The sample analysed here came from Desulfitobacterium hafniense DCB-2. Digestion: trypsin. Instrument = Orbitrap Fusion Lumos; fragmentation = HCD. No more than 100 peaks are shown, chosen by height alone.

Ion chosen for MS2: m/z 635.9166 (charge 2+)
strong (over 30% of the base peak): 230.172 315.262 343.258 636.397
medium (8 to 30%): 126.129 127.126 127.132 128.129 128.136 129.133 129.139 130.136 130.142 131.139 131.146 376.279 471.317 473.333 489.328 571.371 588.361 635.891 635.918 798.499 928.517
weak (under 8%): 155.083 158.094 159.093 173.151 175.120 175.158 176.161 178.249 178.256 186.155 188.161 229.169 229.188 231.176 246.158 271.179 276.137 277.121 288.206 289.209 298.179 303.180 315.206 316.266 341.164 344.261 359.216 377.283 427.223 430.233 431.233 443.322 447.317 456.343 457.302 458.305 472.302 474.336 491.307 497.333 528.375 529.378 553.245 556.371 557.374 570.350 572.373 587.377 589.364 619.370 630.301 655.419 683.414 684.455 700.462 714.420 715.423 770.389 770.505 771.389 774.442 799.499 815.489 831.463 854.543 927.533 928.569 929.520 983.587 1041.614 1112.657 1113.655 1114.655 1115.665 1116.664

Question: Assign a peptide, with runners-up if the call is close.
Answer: [+229.1629]-ILDINPK[+229.1629]
ID confidence: 0.99

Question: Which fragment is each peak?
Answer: 376.279 is y1 | 473.333 is y2 | 587.377 is y3 | 700.462 is y4 | 815.489 is y5 | 928.569 is y6 | 343.258 is b1 | 456.343 is b2 | 571.371 is b3 | 684.455 is b4 | 798.499 is b5 | 570.350 is y3-NH3 | 315.262 is a1 | 770.505 is a5 | 635.918 is precursor(2+) | 230.172 is intact tag | 126.129 is tag reporter | 127.126 is tag reporter | 127.132 is tag reporter | 128.129 is tag reporter | 128.136 is tag reporter | 129.133 is tag reporter | 129.139 is tag reporter | 130.136 is tag reporter | 130.142 is tag reporter | 131.139 is tag reporter | 131.146 is tag reporter | 231.176 is intact tag+i | 316.266 is a1+i | 344.261 is b1+i | 377.283 is y1+i | 474.336 is y2+i | 572.373 is b3+i | 799.499 is b5+i

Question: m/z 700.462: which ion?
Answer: The peak at m/z 700.462 is the ion y4, which here means the last 4 residues (INPK), charge 1+.

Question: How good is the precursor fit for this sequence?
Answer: The calculated m/z equals 635.9104; accordingly, the error equals +9.8 ppm.

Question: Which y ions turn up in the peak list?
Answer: y1, y2, y3, y4, y5 and y6.

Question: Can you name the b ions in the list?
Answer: b1, b2, b3, b4 and b5.